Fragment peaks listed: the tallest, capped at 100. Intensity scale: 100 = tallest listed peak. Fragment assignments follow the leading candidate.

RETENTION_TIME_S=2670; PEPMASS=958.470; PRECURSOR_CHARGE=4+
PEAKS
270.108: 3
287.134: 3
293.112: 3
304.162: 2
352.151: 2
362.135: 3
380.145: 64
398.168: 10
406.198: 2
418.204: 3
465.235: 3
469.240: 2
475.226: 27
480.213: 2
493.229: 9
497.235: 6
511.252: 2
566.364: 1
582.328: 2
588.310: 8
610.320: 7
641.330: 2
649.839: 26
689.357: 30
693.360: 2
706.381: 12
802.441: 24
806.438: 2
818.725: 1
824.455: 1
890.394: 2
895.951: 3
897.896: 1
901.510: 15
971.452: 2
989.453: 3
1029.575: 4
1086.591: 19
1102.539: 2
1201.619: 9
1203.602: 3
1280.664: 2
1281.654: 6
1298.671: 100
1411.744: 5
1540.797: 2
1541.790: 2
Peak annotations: y2 +ER at 304.16 | y3 +N at 418.20 | y4 +G at 475.23 | y5 +I at 588.31 | y6 +T at 689.36 | y7 +I at 802.44 | y8 +V at 901.51 | y9 +Q at 1029.58 | y10 +G at 1086.59 | y11 +D at 1201.62 | y12 +P at 1298.67 | y12²⁺ at 649.84 | y13 +L at 1411.74 | y13²⁺ at 706.38 | y14 +E at 1540.80 | y16²⁺ +SY at 895.95 | y2-NH3 at 287.13 | y12-H2O at 1280.66 | y12-NH3 at 1281.65 | y12-NH3²⁺ at 641.33 | internal-PDG at 270.11 | internal-YE at 293.11 | internal-SYE-H2O at 362.14 | internal-SYE at 380.15 | internal-PDGQ at 398.17 | internal-YEL at 406.20 | internal-SYEL at 493.23 | internal-PDGQV at 497.24 | internal-PDGQVI at 610.32 | y14 iso1 at 1541.79
Best candidate: ALDFEQEM[Oxidation]ATVASSSSLEKSYELPDGQVITIGNER
Certainty: 0.90
PTMs: oxidation on M8
Molecular formula: C163H260N42O62S
Calculated monoisotopic mass: 3829.8204 Da
Matched intensity: 93%
Taxon: Homo sapiens

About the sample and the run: The sample under study is from Homo sapiens. Conditions of this sample: material: lung tissue; clinical group: adjacent non-tumor lung; method: label-free LC-MS/MS, Q Exactive, basic reversed-phase fractionation; fraction: bRPLC fraction 01. Acquired with HCD fragmentation.